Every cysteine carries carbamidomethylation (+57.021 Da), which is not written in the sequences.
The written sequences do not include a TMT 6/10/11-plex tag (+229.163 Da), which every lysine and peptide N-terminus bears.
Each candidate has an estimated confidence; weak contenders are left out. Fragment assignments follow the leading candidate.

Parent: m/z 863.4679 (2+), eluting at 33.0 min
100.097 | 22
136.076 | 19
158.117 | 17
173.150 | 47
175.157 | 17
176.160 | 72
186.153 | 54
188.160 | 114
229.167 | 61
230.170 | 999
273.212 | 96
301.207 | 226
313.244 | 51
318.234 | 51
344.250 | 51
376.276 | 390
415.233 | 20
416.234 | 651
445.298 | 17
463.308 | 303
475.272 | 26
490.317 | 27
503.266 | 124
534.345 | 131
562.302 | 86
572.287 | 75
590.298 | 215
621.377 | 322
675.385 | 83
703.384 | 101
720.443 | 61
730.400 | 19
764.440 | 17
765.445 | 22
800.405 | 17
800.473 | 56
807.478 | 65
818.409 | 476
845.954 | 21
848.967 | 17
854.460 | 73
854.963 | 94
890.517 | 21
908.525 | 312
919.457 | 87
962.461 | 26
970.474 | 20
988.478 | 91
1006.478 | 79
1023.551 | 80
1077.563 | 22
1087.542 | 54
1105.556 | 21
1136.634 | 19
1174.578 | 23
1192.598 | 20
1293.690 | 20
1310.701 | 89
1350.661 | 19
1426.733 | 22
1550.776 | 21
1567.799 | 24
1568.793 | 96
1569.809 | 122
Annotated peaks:
376.276 → y1
463.308 → y2
534.345 → y3
621.377 → y4
720.443 → y5
807.478 → y6
908.525 → y7
1023.551 → y8
1136.634 → y9
1310.701 → y11
301.207 → b1
416.234 → b2
503.266 → b3
590.298 → b4
703.384 → b5
818.409 → b6
919.457 → b7
1105.556 → b9
1192.598 → b10
1350.661 → b12
445.298 → y2-H2O
890.517 → y7-H2O
572.287 → b4-H2O
800.405 → b6-H2O
988.478 → b8-H2O
1087.542 → b9-H2O
1174.578 → b10-H2O
273.212 → a1
475.272 → a3
562.302 → a4
675.385 → a5
1077.563 → a9
854.460 → precursor-H2O++
230.170 → cleaved tag
854.963 → precursor-H2O++ isotope
Best match: ADSSLDTSVSASK [confident]
PTMs: only the fixed ones; Calculated mass: 1724.9198 Da; Precursor mass error: +0.8 ppm; Intensity explained: 82%; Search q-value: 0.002; Protein match: Nascent polypeptide-associated complex subunit alpha, muscle-specific form (Naca, P70670); Protein's organism: Mus musculus; Neutral mass: 1724.921 Da

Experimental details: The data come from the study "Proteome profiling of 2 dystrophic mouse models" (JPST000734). Sample organism: Mus musculus. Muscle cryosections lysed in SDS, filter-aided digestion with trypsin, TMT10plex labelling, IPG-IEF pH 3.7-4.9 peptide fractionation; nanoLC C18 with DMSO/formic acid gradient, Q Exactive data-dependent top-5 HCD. Sample details: strain: C57BL/6 background; material: tibialis anterior muscle; health: mixed: healthy and Duchenne muscular dystrophy models; time: 80 weeks of age; multiplexed genotypes: wild type, mdx, mdx52 (3 mice each); fraction: IEF fraction 17. The protease here was trypsin. These are HCD spectra acquired on Q Exactive.